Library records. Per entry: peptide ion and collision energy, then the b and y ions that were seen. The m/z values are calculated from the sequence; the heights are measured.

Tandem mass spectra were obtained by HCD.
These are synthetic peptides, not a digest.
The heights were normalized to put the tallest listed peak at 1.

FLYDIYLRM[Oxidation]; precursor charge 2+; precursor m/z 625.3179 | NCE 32
166.053=0.091 y1
261.160=0.585 b2
322.154=0.107 y2
424.223=0.045 b3
435.238=0.206 y3
539.250=0.140 b4
598.302=0.639 y4
711.386=0.445 y5
826.413=0.604 y6
989.476=1.000 y7
1084.583=0.034 b8
1102.560=0.074 y8

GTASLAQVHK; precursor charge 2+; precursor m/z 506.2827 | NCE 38
147.113=0.487 y1
159.076=0.662 b2
230.114=0.095 b3
284.172=1.000 y2
291.672=0.037 y5^2
317.146=0.109 b4
348.214=0.114 y6^2
383.240=0.334 y3
391.730=0.177 y7^2
427.248=0.098 y8^2
511.299=0.233 y4
582.336=0.984 y5
695.420=0.363 y6
782.452=0.575 y7
853.489=0.342 y8

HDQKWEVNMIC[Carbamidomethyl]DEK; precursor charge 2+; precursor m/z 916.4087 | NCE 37
147.113=0.171 y1
253.093=1.000 b2
276.155=0.271 y2
381.152=0.183 b3
391.182=0.108 y3
509.247=0.183 b4
551.213=0.634 y4
664.297=0.199 y5
695.326=0.095 b5
795.338=0.176 y6
824.369=0.202 b6
909.380=0.159 y7
1137.491=0.122 y9